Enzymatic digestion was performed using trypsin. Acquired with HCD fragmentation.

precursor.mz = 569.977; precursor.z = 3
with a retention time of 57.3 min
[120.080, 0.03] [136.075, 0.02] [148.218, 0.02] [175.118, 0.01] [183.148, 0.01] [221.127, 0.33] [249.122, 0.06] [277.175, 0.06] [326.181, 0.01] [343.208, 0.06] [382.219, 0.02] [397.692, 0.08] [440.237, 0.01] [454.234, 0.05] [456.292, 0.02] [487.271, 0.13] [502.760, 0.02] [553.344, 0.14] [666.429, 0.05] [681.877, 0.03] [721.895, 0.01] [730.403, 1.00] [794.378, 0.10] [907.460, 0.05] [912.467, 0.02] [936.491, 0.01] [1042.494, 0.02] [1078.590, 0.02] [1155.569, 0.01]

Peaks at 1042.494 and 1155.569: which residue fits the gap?
The gap is 113.075, which matches leucine or isoleucine (L/I), residue mass 113.084.

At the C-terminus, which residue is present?
It is arginine (R).

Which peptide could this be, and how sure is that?
1) TFPQRPEADLPLPAR, probability 0.99

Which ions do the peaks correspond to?
F immonium (120.080), y1 (175.118), a2 (221.127), b2 (249.122), y5++ (277.175), y3-NH3 (326.181), y3 (343.208), internal-PQR (382.219), y4 (456.292), y13+++ (487.271), y5 (553.344), y6 (666.429), y12++ (681.877), y13-NH3++ (721.895), y13++ (730.403), b9 (1042.494), y10 (1078.590), b10 (1155.569)